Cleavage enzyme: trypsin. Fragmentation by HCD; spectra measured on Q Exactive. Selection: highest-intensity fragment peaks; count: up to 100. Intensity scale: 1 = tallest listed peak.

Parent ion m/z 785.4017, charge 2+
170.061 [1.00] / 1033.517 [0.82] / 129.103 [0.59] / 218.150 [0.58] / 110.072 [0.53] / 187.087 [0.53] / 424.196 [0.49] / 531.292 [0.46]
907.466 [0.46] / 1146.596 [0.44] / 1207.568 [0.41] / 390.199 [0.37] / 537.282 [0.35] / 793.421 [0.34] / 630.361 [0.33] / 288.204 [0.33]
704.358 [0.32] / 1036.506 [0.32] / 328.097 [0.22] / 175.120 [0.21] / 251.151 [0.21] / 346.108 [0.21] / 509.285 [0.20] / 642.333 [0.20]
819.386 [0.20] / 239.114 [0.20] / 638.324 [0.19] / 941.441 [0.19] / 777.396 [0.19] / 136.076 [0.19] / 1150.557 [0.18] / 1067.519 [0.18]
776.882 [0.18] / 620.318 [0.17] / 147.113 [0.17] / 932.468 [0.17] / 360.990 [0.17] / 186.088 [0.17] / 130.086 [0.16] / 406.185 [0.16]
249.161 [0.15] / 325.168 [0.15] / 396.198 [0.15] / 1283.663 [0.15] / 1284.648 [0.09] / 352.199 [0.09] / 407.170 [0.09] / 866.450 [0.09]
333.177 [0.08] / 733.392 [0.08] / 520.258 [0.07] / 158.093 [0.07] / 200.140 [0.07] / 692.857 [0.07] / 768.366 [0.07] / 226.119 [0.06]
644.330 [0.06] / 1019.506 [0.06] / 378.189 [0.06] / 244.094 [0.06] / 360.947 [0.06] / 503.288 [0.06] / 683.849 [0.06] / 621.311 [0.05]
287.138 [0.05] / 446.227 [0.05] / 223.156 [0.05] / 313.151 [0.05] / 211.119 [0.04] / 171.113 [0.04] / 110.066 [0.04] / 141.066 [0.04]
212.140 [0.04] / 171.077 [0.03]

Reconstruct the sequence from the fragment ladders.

Precursor: m/z 785.4017; charge: 2+; neutral mass: 1568.789 Da.

The y ladder begins at 19.018 (water plus a proton) and is read from the C-terminus:
y1 147.113: +128.095 = K
y2 218.150: +71.037 = A
y3 333.177: +115.027 = D
y4 390.199: +57.022 = G
y5 503.288: +113.089 = L/I
y7 704.358: +201.070 = a gap that could be N + S
y8 819.386: +115.028 = D
y9 932.468: +113.082 = L/I
y10 1033.517: +101.049 = T
y11 1146.596: +113.079 = L/I
y12 1283.663: +137.067 = H
How far from the last y ion to MH+? 286.13 = a gap, left open

Series: b; read from: N-terminus; start: a proton (1.007):
b2 186.088: +185.081 = a gap that could be A + N, or G + Q
b3 287.138: +101.050 = T
b4 424.196: +137.058 = H
b5 537.282: +113.086 = L/I
b6 638.324: +101.042 = T
b8 866.450: +228.126 = a gap that could be D + L/I, or E + V
b10 1067.519: +201.069 = a gap that could be N + S

Sequence with mass gaps: <185.081>THLTLD<201.069>LGDAK. I and L are not distinguished.

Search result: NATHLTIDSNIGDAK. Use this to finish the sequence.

NA weighs 185.080, for the gap of 185.081.
SN weighs 201.075, for the gap of 201.069.
Calculated mass 1568.779 Da; observed 1568.789 Da.

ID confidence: very high, 99%
Fragment matches:
110.07: imm. H
129.10: y1-H2O
130.09: y1-NH3
147.11: y1
158.09: a2
171.11: internal IG
186.09: b2
200.14: y2-H2O
211.12: internal TH-CO
218.15: y2
223.16: internal HL-CO
239.11: internal TH
244.09: internal GDA
251.15: internal HL
287.14: b3
333.18: y3
352.20: internal THL
390.20: y4
396.20: a4
406.19: b4-H2O
407.17: b4-NH3
424.20: b4
503.29: y5
509.29: a5
520.26: b5-NH3
537.28: b5
620.32: b6-H2O
621.31: b6-NH3
638.32: b6
642.33: y12++
683.85: y13-H2O++
692.86: y13++
704.36: y7
733.39: b7-H2O
776.88: precursor-NH3++
819.39: y8
866.45: b8
932.47: y9
1033.52: y10
1067.52: b10
1146.60: y11
1283.66: y12